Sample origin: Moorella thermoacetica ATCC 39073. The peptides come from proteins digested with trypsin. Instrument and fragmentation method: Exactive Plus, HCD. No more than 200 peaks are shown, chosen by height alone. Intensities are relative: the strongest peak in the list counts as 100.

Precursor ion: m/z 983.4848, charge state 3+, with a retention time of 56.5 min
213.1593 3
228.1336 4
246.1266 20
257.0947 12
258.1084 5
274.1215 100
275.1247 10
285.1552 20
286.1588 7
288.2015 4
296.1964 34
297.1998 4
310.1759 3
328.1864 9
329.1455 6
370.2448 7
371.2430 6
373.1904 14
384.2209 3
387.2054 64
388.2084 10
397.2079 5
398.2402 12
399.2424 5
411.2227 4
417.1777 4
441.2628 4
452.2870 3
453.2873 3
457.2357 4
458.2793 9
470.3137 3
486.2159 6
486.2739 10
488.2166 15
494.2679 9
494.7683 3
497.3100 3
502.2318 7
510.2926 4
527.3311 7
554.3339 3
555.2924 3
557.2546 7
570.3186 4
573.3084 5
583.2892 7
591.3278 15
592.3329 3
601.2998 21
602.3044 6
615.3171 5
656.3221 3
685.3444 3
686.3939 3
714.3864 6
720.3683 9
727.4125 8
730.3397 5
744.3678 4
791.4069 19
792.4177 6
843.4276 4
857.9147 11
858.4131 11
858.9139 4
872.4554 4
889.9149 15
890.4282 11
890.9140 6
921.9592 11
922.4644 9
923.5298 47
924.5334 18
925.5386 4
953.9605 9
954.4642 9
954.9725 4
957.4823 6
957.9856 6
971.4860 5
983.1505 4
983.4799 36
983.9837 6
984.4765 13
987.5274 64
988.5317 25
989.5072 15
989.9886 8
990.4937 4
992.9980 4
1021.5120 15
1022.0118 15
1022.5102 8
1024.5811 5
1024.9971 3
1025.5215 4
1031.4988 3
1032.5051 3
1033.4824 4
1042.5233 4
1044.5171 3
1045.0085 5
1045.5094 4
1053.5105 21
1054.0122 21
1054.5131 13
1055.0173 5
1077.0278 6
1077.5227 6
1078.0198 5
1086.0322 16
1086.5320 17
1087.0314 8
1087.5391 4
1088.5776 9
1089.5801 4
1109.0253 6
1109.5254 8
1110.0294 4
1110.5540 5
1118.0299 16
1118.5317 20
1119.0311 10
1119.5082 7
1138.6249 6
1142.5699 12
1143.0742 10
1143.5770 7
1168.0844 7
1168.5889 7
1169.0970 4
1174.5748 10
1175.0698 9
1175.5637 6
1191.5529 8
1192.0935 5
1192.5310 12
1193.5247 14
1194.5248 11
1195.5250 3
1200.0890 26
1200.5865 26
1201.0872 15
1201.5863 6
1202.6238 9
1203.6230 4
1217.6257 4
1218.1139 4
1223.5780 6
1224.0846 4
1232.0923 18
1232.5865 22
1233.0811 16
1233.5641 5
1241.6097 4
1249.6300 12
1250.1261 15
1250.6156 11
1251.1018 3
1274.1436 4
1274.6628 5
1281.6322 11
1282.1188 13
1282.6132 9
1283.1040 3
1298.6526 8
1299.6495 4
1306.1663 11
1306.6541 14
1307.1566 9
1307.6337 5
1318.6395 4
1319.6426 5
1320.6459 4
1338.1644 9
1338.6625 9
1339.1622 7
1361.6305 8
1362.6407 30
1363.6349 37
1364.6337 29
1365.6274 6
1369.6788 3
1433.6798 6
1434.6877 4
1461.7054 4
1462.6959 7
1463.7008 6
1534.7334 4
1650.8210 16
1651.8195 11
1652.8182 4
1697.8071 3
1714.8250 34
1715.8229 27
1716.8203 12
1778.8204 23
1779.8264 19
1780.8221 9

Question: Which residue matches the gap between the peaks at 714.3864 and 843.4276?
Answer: For a gap of 129.0412, the match is glutamate (E), with residue mass 129.0426.

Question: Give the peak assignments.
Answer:
288.20  y2 +IR
591.33  y5 +GM[Oxidation]V
720.37  y6 +E
791.41  y7 +A
987.53  y9 +PV
494.27  y9²⁺
1088.58  y10 +T
1202.62  y11 +N
1362.64  y12 +C[Carbamidomethyl]
1433.68  y13 +A
1534.73  y14 +T
1778.82  y16 +PM[Oxidation]
889.91  y16²⁺
953.96  y17²⁺ +K
1025.00  y19²⁺ +AA
1053.51  y20²⁺ +G
1118.03  y21²⁺ +E
1174.57  y22²⁺ +I
1232.09  y23²⁺ +D
1338.16  y25²⁺ +LV
274.12  b2 +LC[Carbamidomethyl]
387.21  b3 +L
486.27  b4 +V
601.30  b5 +D
714.39  b6 +I
843.43  b7 +E
971.49  b9 +GA
1042.52  b10 +A
370.24  y3-NH3
527.33  y5-CH4SO
727.41  y7-CH4SO
923.53  y9-CH4SO
1024.58  y10-CH4SO
1138.62  y11-CH4SO
1298.65  y12-CH4SO
1369.68  y13-CH4SO
1714.83  y16-CH4SO
857.91  y16-CH4SO²⁺
921.96  y17-CH4SO²⁺
993.00  y19-CH4SO²⁺
1021.51  y20-CH4SO²⁺
1086.03  y21-CH4SO²⁺
1109.03  y21-H2O²⁺
1142.57  y22-CH4SO²⁺
1200.09  y23-CH4SO²⁺
1223.58  y23-NH3²⁺
1306.17  y25-CH4SO²⁺
583.29  b5-H2O
246.13  a2
458.28  a4
573.31  a5
686.39  a6
983.48  precursor³⁺
213.16  internal LV
258.11  internal EGA
328.19  internal LVD
329.15  internal EGAA
373.19  internal C[Carbamidomethyl]LV
397.21  internal PVAE
417.18  internal PM[Oxidation]TA
488.22  internal C[Carbamidomethyl]LVD
275.12  b2+i
388.21  b3+i
494.77  y9²⁺+i
592.33  y5+i
602.30  b5+i
858.41  y16-CH4SO²⁺+i
858.91  y16-CH4SO²⁺+2i
922.46  y17-CH4SO²⁺+i
924.53  y9-CH4SO+i
925.54  y9-CH4SO+2i
954.46  y17²⁺+i
954.97  y17²⁺+2i
988.53  y9+i
1022.01  y20-CH4SO²⁺+i
1022.51  y20-CH4SO²⁺+2i
1054.01  y20²⁺+i
1054.51  y20²⁺+2i
1055.02  y20²⁺+3i
1086.53  y21-CH4SO²⁺+i
1087.03  y21-CH4SO²⁺+2i
1087.54  y21-CH4SO²⁺+3i
1089.58  y10+i
1109.53  y21-H2O²⁺+i
1110.03  y21-H2O²⁺+2i
1118.53  y21²⁺+i
1119.03  y21²⁺+2i
1143.07  y22-CH4SO²⁺+i
1143.58  y22-CH4SO²⁺+2i
1175.07  y22²⁺+i
1175.56  y22²⁺+2i
1200.59  y23-CH4SO²⁺+i
1201.09  y23-CH4SO²⁺+2i
1201.59  y23-CH4SO²⁺+3i
1203.62  y11+i
1224.08  y23-NH3²⁺+i
1232.59  y23²⁺+i
1233.08  y23²⁺+2i
1299.65  y12-CH4SO+i
1338.66  y25²⁺+i
1339.16  y25²⁺+2i
1363.63  y12+i
1364.63  y12+2i
1365.63  y12+3i
1434.69  y13+i
1715.82  y16-CH4SO+i
1716.82  y16-CH4SO+2i
1779.83  y16+i
1780.82  y16+2i

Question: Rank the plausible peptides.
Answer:
* LC[Carbamidomethyl]LVDIEGAAKPM[Oxidation]TAC[Carbamidomethyl]NTPVAEGM[Oxidation]VIR (prob. 99%)

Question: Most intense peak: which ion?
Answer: For m/z 274.1215, the assignment is b2: the first 2 residues (LC), charge 1+.

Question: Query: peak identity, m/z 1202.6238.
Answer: m/z 1202.6238, ion y11, the last 11 residues (NTPVAEGMVIR), charge 1+.